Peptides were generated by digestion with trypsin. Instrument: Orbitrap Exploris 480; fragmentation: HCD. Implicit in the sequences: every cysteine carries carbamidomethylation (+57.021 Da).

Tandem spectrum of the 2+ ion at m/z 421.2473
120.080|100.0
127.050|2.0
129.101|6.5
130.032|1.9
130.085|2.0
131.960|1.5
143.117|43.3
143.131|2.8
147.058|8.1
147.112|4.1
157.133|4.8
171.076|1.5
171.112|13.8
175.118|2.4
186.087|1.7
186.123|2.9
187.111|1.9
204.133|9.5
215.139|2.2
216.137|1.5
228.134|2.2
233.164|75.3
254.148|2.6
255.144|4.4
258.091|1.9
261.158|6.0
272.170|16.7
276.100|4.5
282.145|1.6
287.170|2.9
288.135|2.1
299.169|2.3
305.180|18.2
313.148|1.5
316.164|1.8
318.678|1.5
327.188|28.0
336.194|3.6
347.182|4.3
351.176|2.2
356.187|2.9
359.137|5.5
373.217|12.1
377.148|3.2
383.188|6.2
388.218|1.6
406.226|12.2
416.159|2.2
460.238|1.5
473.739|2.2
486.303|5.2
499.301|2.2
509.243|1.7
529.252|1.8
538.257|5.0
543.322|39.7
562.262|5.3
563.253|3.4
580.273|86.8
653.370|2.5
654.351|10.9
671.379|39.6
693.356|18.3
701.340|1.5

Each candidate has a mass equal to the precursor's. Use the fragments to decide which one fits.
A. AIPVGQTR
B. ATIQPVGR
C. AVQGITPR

Best fit: C
Matched b and y ions: 1 for A, 1 for B and 10 for C.

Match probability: 0.99
Interpreted peaks: y(1) (175.118), y(2) (272.170), y(3) (373.217), y(4) (486.303), y(5) (543.322), y(6) (671.379), y(6)++ (336.194), b(2) (171.112), b(3) (299.169), b(4) (356.187), y(2)-NH3 (255.144), y(6)-H2O (653.370), y(6)-NH3 (654.351), y(6)-H2O++ (327.188), b(3)-NH3 (282.145), a(2) (143.117)